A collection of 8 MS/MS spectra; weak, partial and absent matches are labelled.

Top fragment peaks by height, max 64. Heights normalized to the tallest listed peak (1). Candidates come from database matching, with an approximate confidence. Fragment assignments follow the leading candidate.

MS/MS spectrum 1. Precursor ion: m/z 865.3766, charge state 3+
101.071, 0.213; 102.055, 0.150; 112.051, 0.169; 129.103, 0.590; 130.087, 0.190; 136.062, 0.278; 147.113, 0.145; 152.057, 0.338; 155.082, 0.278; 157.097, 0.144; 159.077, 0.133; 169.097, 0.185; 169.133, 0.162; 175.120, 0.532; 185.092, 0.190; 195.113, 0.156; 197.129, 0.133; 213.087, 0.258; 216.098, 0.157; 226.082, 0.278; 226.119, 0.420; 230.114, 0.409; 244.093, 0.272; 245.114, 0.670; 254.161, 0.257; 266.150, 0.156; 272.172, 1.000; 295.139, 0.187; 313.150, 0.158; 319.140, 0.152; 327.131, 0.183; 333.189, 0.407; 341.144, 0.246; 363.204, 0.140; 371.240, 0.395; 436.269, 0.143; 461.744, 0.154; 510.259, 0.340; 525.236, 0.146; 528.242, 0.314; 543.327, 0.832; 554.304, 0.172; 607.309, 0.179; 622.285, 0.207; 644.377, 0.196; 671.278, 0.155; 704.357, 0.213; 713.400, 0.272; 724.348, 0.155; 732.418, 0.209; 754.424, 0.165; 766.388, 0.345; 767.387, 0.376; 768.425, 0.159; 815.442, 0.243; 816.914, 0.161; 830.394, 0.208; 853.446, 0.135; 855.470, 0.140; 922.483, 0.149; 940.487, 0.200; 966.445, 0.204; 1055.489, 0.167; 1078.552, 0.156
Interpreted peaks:
175.120  y1 +R
333.189  y3 +GT
543.327  y5 +PI
644.377  y6 +T
244.093  b2 +EN
713.400  y7-H3PO4
226.082  b2-H2O
327.131  b3-H2O
724.348  b7-H2O
1055.489  b10-H2O
102.055  a1
216.098  a2
101.071  immonium Q
Best hit: ENTSGPRPYAQTGVS(ph)GTS(ph)TPIGTR
How sure: speculative
Other possibilities: ENT(ph)SGPRPYAQTGVSGTS(ph)TPIGTR - speculative; ENTS(ph)GPRPYAQTGVSGTS(ph)TPIGTR - speculative; ENT(ph)SGPRPYAQTGVS(ph)GTSTPIGTR - speculative
The site of the modification is ambiguous.

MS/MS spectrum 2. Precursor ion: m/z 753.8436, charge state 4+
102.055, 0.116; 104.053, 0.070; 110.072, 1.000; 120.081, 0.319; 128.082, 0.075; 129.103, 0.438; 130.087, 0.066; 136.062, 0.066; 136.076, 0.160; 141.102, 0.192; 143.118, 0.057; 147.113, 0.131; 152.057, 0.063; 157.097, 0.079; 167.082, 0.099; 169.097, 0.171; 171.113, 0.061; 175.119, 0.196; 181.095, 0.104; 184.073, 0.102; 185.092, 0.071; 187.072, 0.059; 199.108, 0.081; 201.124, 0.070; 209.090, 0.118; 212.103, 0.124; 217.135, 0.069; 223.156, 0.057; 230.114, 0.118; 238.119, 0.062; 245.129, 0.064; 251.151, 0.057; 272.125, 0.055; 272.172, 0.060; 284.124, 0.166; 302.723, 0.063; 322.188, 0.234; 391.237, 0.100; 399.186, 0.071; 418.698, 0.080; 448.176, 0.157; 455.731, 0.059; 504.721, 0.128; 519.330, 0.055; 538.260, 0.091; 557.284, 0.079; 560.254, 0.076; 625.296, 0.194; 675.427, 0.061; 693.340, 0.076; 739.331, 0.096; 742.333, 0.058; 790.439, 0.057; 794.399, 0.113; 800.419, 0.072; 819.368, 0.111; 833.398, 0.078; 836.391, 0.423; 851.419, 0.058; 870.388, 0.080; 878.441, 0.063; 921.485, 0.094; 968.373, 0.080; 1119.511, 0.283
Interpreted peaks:
175.119  y1 +R
322.188  y2 +F
538.260  y4 +SE
625.296  y5 +S
739.331  y6 +N
836.391  y7 +P
418.698  y7(2+)
1119.511  y10 +PAD
560.254  y10(2+)
819.368  y7-NH3
209.090  b2-H2O
102.055  a1
199.108  a2
141.102  internal PA-CO
169.097  internal PA
187.072  internal AD
212.103  internal PN
223.156  internal HI-CO
251.151  internal HI
284.124  internal PAD
110.072  immonium H
120.081  immonium F
136.076  immonium Y
Best hit: EPAPS(ph)YRQSFDTLAHIPADPNSSEFR
How sure: speculative
Other possibilities: EPAPSYRQS(ph)FDTLAHIPADPNSSEFR - speculative; EPAPSYRQSFDT(ph)LAHIPADPNSSEFR - speculative; EPAPSY(ph)RQSFDTLAHIPADPNSSEFR - speculative
The site of the modification is ambiguous.
Taxon: Neurospora crassa

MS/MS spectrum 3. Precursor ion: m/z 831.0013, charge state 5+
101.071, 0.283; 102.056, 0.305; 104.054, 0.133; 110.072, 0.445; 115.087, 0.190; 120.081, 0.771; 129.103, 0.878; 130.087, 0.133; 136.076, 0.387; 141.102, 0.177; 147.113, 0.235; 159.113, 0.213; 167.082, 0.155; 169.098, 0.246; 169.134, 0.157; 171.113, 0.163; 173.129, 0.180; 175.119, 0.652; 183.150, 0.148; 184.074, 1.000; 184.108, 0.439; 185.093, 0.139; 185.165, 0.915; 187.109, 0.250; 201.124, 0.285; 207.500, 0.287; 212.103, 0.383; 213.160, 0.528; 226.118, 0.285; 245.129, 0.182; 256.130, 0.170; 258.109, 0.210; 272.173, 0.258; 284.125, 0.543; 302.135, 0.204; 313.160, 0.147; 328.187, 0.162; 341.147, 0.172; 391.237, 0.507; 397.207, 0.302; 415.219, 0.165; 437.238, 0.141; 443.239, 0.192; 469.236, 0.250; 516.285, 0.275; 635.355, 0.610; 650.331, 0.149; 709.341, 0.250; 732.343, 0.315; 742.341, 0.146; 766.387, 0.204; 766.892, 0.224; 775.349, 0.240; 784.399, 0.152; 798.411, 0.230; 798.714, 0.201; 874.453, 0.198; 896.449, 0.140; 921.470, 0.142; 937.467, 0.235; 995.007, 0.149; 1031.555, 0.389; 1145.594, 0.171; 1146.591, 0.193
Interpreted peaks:
147.113  y1 +K
391.237  y3 +PF
635.355  y5 +PF
1031.555  y9
516.285  y9(2+)
1145.594  y10 +N
213.160  b2 +IV
328.187  b3 +D
415.219  b4 +S
129.103  y1-H2O
130.087  y1-NH3
397.207  b4-H2O
185.165  a2
226.118  internal APG
284.125  internal PAD
302.135  internal VDS
341.147  internal APGD
650.331  internal PSHSQL
101.071  immonium Q
102.056  immonium E
110.072  immonium H
120.081  immonium F
1146.591  y10 iso1
Best hit: IVDSVAPGDSASHAGIES(ph)PSHSQLGGIQEVNPADIPFPFK
How sure: speculative
Other possibilities: IVDSVAPGDS(ph)ASHAGIESPSHSQLGGIQEVNPADIPFPFK - speculative; IVDSVAPGDSAS(ph)HAGIESPSHSQLGGIQEVNPADIPFPFK - speculative; IVDSVAPGDSASHAGIESPS(ph)HSQLGGIQEVNPADIPFPFK - speculative
The site of the modification is ambiguous.

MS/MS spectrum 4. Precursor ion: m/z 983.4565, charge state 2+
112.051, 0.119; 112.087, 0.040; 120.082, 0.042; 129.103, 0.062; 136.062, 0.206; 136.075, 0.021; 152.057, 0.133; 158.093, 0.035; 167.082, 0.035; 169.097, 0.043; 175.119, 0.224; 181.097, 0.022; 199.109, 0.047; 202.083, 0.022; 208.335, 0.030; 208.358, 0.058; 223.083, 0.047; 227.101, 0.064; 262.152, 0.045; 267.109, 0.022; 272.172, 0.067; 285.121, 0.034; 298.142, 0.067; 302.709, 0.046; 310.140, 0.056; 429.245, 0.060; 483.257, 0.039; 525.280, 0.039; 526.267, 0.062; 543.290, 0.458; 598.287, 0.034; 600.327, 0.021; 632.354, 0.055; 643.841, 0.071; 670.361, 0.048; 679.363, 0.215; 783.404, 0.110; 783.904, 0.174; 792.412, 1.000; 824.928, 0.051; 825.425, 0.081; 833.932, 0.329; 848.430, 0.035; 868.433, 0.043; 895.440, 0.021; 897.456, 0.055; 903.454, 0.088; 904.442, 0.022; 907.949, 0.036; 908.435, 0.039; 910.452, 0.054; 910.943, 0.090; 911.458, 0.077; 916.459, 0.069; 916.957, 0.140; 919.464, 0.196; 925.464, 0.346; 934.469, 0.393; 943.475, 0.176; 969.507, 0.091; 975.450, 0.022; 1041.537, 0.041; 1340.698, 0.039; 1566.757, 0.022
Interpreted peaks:
175.119  y1 +R
262.152  y2 +S
543.290  y5 +PPS
600.327  y11(2+)
643.841  y12(2+) +S
679.363  y13(2+) +A
792.412  y15(2+) +PE
202.083  b2 +NS
158.093  y1-NH3
525.280  y5-H2O
526.267  y5-NH3
969.507  y9-NH3
1340.698  y13-NH3
670.361  y13-H2O(2+)
783.404  y15-H2O(2+)
783.904  y15-NH3(2+)
833.932  y16-H3PO4(2+)
285.121  b3-H3PO4
934.469  precursor-H3PO4(2+)
199.109  internal PE-CO
227.101  internal PE
298.142  internal PEA
598.287  internal PEASNV
112.087  immonium R-NH3
Best hit: NST(ph)PEASNVSSLRPPSSR
How sure: good
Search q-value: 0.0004
Taxon: Neurospora crassa
Residues the ladder does not order: N1-S2, P4-E5, N8-R13, P14-S16

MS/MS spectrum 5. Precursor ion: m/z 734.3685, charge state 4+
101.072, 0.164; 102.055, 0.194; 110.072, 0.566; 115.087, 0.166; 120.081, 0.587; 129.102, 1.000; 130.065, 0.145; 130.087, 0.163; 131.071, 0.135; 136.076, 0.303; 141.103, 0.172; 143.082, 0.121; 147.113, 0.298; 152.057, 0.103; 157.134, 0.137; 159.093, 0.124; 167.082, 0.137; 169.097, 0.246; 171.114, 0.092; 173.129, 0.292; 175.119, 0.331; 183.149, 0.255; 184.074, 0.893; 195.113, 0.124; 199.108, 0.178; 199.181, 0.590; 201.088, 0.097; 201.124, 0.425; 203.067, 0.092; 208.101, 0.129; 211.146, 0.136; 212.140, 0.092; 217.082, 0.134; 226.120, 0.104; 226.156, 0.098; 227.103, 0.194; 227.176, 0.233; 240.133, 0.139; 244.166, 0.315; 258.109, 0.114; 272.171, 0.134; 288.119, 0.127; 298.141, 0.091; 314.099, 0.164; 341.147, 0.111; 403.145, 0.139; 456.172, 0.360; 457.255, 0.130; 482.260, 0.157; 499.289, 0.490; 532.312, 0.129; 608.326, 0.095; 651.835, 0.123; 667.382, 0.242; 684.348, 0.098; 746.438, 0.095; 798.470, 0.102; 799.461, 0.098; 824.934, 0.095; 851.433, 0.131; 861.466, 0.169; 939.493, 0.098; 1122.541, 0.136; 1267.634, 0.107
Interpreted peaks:
147.113  y1 +K
532.312  y4 +KQE
746.438  y6 +TL
861.466  y7 +D
499.289  b4
667.382  b6 +PA
1122.541  b10
129.102  y1-H2O
130.087  y1-NH3
608.326  y10-H3PO4(2+)
651.835  y11-H3PO4(2+)
482.260  b4-NH3
101.072  immonium Q
102.055  immonium E
159.093  immonium W
Best hit: KIEQPAPENDLSLVSS(ph)WVDTLKQEK
How sure: fair
Other possibilities: KIEQPAPENDLSLVS(ph)SWVDTLKQEK - speculative
The site of the modification is ambiguous.
Taxon: Neurospora crassa

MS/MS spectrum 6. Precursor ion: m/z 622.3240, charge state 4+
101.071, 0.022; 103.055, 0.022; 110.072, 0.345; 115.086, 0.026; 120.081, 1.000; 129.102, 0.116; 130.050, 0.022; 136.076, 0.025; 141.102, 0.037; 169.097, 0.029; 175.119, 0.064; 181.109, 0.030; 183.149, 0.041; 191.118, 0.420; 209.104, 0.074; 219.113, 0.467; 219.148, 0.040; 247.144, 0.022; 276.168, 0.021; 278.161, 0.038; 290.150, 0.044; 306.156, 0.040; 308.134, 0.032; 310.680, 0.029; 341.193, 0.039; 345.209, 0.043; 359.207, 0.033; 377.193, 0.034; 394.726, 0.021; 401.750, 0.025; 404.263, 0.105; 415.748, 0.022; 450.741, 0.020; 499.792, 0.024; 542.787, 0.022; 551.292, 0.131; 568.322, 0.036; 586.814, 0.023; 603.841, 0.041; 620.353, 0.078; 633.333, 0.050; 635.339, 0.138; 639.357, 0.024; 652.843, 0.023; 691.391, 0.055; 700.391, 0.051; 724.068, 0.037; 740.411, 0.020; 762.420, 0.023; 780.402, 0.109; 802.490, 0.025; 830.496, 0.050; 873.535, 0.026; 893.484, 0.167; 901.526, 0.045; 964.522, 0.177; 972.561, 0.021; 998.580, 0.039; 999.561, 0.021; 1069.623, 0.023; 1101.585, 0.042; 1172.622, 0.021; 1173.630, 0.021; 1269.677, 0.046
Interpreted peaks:
175.119  y1 +R
276.168  y2 +T
404.263  y3 +K
633.333  y5 +ND
780.402  y6 +F
893.484  y7 +L
964.522  y8 +A
1101.585  y9 +H
551.292  y9(2+)
1172.622  y10 +A
586.814  y10(2+)
1269.677  y11 +P
635.339  y11(2+)
740.411  y13(2+) +PL
219.113  b2 +FA
290.150  b3 +A
542.787  y9-NH3(2+)
191.118  a2
141.102  internal AP-CO
169.097  internal AP
181.109  internal AH-CO
209.104  internal AH
306.156  internal PAH
341.193  internal PSR
377.193  internal PAHA
110.072  immonium H
120.081  immonium F
1173.630  y10 iso1
Best hit: FAAPSRPLS(ph)PLPAHALFNDKTR
How sure: good
Other possibilities: FAAPS(ph)RPLSPLPAHALFNDKTR - speculative
The site of the modification is ambiguous.
Taxon: Neurospora crassa
Residues the ladder does not order: F1-A2, P4-S9, P10-L11, N18-D19

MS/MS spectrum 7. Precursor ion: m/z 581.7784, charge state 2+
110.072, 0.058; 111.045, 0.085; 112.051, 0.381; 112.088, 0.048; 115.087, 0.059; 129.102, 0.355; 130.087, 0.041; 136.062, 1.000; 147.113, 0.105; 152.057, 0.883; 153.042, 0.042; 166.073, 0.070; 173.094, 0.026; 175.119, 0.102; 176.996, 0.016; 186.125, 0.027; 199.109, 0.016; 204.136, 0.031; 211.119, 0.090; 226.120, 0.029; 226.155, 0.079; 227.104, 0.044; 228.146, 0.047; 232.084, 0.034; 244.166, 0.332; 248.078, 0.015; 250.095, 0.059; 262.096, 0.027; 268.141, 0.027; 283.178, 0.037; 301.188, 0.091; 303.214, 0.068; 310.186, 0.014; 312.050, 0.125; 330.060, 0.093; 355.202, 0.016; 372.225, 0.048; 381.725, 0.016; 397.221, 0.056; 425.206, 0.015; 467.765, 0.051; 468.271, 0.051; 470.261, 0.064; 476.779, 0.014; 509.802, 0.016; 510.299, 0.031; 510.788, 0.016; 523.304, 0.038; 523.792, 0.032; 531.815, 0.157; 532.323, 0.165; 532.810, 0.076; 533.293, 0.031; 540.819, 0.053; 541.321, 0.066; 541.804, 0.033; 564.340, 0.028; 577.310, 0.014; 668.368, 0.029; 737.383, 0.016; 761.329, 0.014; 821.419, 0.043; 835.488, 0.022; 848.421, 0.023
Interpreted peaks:
147.113  y1 +K
244.166  y2 +P
470.261  y4 +PE
668.368  y6 +PT
129.102  y1-H2O
130.087  y1-NH3
226.155  y2-H2O
355.202  y3-H2O
737.383  y7-H3PO4
310.186  b3-H2O
397.221  b4-H3PO4
821.419  b8-H3PO4
Best hit: KAQS(ph)PTPEPK
How sure: good
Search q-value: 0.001
Taxon: Neurospora crassa
Residues the ladder does not order: K1-S4, P5-T6, P7-E8

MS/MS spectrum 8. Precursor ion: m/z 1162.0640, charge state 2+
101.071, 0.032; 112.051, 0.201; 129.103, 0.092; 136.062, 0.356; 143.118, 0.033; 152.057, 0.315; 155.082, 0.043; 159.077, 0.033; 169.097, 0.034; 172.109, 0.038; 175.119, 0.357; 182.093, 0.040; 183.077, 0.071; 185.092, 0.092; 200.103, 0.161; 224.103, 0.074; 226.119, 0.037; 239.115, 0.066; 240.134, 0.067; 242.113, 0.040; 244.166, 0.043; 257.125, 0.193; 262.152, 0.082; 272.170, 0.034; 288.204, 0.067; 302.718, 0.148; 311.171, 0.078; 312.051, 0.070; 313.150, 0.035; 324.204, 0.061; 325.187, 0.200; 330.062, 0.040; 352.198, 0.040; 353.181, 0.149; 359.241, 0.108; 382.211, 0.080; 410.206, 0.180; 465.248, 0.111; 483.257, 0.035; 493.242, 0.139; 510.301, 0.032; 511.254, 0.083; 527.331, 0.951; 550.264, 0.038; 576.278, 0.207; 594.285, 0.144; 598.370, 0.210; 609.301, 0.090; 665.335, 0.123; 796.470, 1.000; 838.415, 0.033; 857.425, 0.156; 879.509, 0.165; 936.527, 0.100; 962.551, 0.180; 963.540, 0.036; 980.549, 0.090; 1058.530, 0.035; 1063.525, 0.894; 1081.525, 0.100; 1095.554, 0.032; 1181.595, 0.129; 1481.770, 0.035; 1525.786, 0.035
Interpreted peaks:
175.119  y1 +R
288.204  y2 +I
359.241  y3 +A
527.331  y5 +PA
598.370  y6 +A
796.470  y8 +PT
200.103  b2 +QA
257.125  b3 +G
510.301  y5-NH3
879.509  y9-H3PO4
980.549  y10-H3PO4
609.301  y12-NH3(2+)
182.093  b2-H2O
183.077  b2-NH3
239.115  b3-H2O
352.198  b4-H2O
353.181  b4-NH3
410.206  b5-NH3
511.254  b6-NH3
101.071  a1
172.109  a2
159.077  internal GT
169.097  internal AP
240.134  internal APA
311.171  internal APAA
Best hit: QAGLGTTASNTSGVTT(ph)PTAPAAIR
How sure: good
Taxon: Neurospora crassa
Residues the ladder does not order: Q1-A2, L4-T16, P17-T18, P20-A21

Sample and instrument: Organism: Neurospora crassa. Protein digestion was performed with trypsin. Spectra were acquired on Q Exactive.